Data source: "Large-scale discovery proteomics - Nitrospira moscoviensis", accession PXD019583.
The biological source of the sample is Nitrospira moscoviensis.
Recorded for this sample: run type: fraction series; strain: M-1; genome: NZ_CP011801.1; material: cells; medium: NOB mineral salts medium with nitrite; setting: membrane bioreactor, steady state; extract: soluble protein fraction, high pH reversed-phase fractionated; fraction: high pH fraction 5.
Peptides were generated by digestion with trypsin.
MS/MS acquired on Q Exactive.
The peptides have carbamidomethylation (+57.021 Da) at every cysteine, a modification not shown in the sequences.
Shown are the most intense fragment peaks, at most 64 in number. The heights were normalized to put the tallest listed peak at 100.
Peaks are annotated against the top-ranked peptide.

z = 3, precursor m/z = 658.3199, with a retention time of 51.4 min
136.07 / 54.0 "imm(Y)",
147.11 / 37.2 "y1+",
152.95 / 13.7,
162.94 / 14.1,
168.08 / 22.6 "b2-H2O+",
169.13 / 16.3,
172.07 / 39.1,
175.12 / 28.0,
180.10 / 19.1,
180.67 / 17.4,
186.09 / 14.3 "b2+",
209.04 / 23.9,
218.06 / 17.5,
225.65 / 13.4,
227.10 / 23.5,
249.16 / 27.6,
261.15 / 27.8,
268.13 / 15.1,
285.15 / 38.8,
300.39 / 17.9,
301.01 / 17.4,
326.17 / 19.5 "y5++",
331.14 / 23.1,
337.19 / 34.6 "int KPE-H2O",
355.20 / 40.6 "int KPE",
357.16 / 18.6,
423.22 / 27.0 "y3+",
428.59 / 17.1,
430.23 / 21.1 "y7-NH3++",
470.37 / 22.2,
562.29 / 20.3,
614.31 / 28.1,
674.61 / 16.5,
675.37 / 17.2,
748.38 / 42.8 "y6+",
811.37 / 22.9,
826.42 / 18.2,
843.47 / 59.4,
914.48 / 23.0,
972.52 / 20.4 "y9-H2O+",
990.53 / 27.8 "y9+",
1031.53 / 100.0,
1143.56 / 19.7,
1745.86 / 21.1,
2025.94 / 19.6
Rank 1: QGTLYLM[Oxidation]CGGKPEVFEK (strong, 90%)
Mods: oxidation on M7; Formula: C87H137N21O27S2; Error: -2.8 ppm; Explained intensity: 31%; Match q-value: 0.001; Organism: Nitrospira moscoviensis; Observed mass: 1971.938 Da; Stretches of unproven order: Q1-G2, T3-C8, G9-K11, E13-V14, F15-E16
Likely interfering peptide: NGLPMQIASAASR, charge 2, m/z 658.34; its peaks: 172.07 -> b2+, 175.12 -> y1+, 285.15 -> b3+, 562.29 -> y6+, 675.37 -> y7+, 1031.53 -> y10+